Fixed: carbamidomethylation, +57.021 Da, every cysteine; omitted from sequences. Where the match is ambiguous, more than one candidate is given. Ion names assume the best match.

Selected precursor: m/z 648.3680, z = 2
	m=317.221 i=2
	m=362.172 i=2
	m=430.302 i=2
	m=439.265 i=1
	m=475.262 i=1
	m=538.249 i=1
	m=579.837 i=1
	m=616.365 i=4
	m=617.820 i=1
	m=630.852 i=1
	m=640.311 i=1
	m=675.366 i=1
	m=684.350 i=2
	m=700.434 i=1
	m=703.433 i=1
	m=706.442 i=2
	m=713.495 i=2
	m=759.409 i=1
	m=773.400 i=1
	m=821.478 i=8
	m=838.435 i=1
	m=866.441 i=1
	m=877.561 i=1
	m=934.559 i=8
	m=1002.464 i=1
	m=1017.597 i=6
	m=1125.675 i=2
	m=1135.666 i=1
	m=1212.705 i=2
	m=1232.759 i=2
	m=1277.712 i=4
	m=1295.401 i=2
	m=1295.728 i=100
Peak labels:
y3	317.221
y4	430.302
y6	706.442
y7	821.478
y8	934.559
b2	362.172
b3	475.262
b6	866.441
a6	838.435
p-CH4SO++	616.365
p	1295.728
Interpretation: M[Oxidation]K[hydroxyisobutyryl]LDYILGLK
Probability: 90%
Mods: oxidation on M1 and hydroxyisobutyrylation on K2; Monoisotopic mass: 1294.7207 Da; Mass error: +0.6 ppm; Intensity explained: 78%; Backbone bonds with an ion: 5 of 9; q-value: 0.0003; Neutral mass: 1294.721 Da; Order not fixed by the main ion series: M1-K2, Y5-I6, G8-K10

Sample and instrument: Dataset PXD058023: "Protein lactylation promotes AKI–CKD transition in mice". The origin of the sample is Mus musculus. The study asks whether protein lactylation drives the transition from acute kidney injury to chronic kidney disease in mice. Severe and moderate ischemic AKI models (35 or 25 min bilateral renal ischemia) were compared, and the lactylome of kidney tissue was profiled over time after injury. Recorded for this sample: material: kidney. Protein cleavage by trypsin. Instrument of acquisition: timsTOF Pro. These are deconvoluted peaks, so an ion of higher charge, the precursor included, can appear at its 1+ m/z.